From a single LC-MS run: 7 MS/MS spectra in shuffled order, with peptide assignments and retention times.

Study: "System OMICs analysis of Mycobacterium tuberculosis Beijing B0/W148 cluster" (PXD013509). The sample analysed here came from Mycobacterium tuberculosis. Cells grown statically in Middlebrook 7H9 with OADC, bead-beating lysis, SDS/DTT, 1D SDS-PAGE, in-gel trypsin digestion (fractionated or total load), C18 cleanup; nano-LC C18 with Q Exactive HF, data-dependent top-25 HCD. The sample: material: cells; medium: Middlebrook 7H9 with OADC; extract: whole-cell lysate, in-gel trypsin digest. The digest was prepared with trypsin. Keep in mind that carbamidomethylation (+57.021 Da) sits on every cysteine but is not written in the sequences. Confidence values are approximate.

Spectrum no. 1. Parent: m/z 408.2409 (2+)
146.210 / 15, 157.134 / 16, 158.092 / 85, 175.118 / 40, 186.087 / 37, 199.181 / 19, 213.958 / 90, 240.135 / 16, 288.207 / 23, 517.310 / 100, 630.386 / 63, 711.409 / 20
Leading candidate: NALSAALR (firm)
Fragment ions:
- 517.310: y5
- 158.092: a2
- 630.386: y6
- 175.118: y1
- 186.087: b2
- 288.207: y2
Retention time: 37.7 min

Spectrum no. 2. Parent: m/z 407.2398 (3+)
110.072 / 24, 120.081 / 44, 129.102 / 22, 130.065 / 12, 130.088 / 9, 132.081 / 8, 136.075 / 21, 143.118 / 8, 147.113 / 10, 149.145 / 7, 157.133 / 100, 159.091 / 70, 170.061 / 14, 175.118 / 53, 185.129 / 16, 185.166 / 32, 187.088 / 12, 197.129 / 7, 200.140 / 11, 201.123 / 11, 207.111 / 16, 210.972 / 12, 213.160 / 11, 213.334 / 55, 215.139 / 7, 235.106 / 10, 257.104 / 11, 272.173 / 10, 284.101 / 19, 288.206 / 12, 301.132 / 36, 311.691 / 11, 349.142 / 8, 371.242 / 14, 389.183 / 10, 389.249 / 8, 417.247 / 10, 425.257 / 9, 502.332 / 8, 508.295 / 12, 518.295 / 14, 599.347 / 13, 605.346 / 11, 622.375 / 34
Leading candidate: AIWNLPPRPR (firm)
Fragment ions:
- 157.133: a2
- 159.091: immonium W
- 175.118: y1
- 622.375: y5
- 185.129: b2
- 518.295: y8(2+)
- 508.295: y4-NH3
- 605.346: y5-NH3
- 311.691: y5(2+)
- 272.173: y2
- 425.257: y7(2+)
Retention time: 37.2 min

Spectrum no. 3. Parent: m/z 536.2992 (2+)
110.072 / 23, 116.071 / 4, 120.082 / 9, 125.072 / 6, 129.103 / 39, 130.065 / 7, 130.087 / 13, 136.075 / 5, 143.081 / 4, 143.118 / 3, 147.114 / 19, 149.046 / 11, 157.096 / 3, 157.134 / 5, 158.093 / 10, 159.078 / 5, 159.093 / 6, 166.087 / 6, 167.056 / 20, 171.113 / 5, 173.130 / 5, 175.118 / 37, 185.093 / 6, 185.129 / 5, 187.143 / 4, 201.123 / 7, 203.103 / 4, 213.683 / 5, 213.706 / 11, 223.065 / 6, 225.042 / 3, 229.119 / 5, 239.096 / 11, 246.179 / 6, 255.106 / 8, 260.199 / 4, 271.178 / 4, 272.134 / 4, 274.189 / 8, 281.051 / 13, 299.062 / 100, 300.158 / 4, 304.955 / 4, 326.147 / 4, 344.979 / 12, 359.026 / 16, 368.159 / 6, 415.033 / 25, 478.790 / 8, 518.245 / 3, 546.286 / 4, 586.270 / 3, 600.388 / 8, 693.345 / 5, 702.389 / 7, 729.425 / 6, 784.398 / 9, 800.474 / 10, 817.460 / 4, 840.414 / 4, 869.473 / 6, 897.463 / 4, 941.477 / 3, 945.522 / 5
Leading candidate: DRAEAIAGLR (firm)
Fragment ions:
- 175.118: y1
- 158.093: y1-NH3
- 800.474: y8
- 784.398: b8
- 478.790: y9(2+)
- 600.388: y6
- 255.106: b2-NH3
- 729.425: y7
- 272.134: b2
- 897.463: b9
- 271.178: y2-NH3
- 326.147: b3-NH3
Retention time: 21.5 min

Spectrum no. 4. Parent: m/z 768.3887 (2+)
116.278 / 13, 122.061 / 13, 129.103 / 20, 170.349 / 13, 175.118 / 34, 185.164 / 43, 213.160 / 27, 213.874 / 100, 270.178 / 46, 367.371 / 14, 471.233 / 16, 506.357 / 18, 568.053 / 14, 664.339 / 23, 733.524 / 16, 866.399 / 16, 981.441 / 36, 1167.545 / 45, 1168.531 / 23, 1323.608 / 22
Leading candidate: LVGVSVDSDGTPAYR (firm)
Fragment ions:
- 270.178: b3
- 1167.545: y11
- 185.164: a2
- 981.441: y9
- 175.118: y1
- 213.160: b2
- 664.339: y6
- 1323.608: y13
- 866.399: y8
Retention time: 35.9 min

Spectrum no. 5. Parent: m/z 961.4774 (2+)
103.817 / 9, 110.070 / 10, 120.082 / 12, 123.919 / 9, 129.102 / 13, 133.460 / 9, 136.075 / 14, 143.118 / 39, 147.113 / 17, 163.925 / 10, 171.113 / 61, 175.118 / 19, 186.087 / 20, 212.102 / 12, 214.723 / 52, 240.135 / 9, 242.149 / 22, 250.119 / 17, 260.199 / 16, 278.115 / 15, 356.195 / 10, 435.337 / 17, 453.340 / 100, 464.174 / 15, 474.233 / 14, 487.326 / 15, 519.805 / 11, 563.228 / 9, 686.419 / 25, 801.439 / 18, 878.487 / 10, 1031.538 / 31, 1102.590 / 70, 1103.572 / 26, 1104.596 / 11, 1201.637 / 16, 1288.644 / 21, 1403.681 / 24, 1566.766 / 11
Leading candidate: AVANYDSVATEDGAANIIK (firm)
Fragment ions:
- 1102.590: y11
- 171.113: b2
- 143.118: a2
- 1031.538: y10
- 686.419: y7
- 1403.681: y14
- 242.149: b3
- 186.087: int(AN)
- 801.439: y8
- 147.113: y1
- 250.119: int(NY-CO)
- 1201.637: y12
- 260.199: y2
- 487.326: y4
- 278.115: int(NY)
- 136.075: immonium Y
- 129.102: y1-H2O
- 1566.766: y15
- 356.195: b4
Retention time: 42.8 min

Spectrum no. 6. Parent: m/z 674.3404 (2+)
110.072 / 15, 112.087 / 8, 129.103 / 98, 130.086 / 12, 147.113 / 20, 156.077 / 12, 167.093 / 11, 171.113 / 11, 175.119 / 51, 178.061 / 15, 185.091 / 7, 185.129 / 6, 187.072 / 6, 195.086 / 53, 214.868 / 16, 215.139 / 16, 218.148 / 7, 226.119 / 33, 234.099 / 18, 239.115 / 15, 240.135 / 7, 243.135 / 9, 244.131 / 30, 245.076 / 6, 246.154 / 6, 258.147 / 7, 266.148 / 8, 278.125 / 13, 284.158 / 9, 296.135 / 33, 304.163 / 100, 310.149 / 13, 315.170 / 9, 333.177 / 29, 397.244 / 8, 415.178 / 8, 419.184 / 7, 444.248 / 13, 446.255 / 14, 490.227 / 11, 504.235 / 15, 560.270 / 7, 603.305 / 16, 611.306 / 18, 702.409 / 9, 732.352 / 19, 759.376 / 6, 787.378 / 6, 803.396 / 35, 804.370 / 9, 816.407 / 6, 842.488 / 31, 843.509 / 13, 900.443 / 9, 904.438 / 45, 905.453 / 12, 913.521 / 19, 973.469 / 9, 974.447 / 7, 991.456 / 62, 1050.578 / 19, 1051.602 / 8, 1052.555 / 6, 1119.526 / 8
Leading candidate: IDKSTAELADER (firm)
Fragment ions:
- 304.163: y2
- 991.456: y9
- 175.119: y1
- 904.438: y8
- 803.396: y7
- 732.352: y6
- 603.305: y5
- 444.248: b4
- 490.227: y4
- 973.469: y9-H2O
- 112.087: immonium R-NH3
- 419.184: y3
- 974.447: y9-NH3
Retention time: 17.6 min

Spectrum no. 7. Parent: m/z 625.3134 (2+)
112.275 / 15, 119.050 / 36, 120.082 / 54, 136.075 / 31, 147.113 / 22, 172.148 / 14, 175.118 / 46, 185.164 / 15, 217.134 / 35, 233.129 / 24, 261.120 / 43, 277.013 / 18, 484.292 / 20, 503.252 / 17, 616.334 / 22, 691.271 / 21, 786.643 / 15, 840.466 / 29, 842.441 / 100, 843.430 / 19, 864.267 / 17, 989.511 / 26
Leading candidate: YPFPELGEAAR (firm)
Fragment ions:
- 842.441: y8
- 120.082: immonium F
- 175.118: y1
- 261.120: b2
- 136.075: immonium Y
- 989.511: y9
- 233.129: a2
- 616.334: y6
- 503.252: y5
Retention time: 48.2 min